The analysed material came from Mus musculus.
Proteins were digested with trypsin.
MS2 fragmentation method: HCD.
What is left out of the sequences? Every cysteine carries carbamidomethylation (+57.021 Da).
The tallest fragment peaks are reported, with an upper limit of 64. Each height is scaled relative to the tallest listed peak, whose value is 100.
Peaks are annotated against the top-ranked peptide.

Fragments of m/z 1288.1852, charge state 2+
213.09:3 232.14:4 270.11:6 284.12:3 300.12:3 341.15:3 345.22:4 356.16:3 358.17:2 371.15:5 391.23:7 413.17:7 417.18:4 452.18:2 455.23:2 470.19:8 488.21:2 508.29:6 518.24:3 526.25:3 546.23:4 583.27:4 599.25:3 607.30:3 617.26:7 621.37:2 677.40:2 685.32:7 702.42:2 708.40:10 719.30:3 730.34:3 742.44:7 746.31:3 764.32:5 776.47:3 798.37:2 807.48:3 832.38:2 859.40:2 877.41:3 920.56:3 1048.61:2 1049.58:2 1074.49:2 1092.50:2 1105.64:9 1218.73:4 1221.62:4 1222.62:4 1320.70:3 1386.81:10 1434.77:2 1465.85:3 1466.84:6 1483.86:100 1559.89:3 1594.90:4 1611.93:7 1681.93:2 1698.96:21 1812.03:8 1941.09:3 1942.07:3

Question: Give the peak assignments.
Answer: 232.14 y2+ +GR; 345.22 y3+ +L; 508.29 y4+ +Y; 621.37 y5+ +L; 708.40 y6+ +S; 807.48 y7+ +V; 920.56 y8+ +L; 1048.61 y9+ +Q; 1105.64 y10+ +G; 1218.73 y11+ +L; 1386.81 y13+ +PA; 1483.86 y14+ +P; 742.44 y14++; 1611.93 y15+ +Q; 1698.96 y16+ +S; 1812.03 y17+ +I; 1941.09 y18+ +E; 764.32 b7+; 877.41 b8+ +I; 1092.50 b10+ +SQ; 1465.85 y14-H2O+; 1466.84 y14-NH3+; 1594.90 y15-NH3+; 1681.93 y16-NH3+; 546.23 b5-H2O+; 746.31 b7-H2O+; 859.40 b8-H2O+; 1074.49 b10-H2O+; 213.09 int(PD); 270.11 int(GPD); 284.12 int(PDA); 341.15 int(GPDA); 413.17 int(PDAE); 417.18 int(FGPD); 526.25 int(PDAEI)

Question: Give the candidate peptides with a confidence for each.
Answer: FFGPDAEISQPPALGQLVSLYLGR
Reliability: 99%

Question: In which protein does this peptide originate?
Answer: Ribosome quality control complex subunit TCF25 (Tcf25, Q8R3L2), residues 482 to 505.

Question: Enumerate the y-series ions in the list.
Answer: y2, y3, y4, y5, y6, y7, y8, y9, y10, y11, y13, y14, y15, y16, y17 and y18.

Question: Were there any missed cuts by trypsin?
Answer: Missed cleavages: none.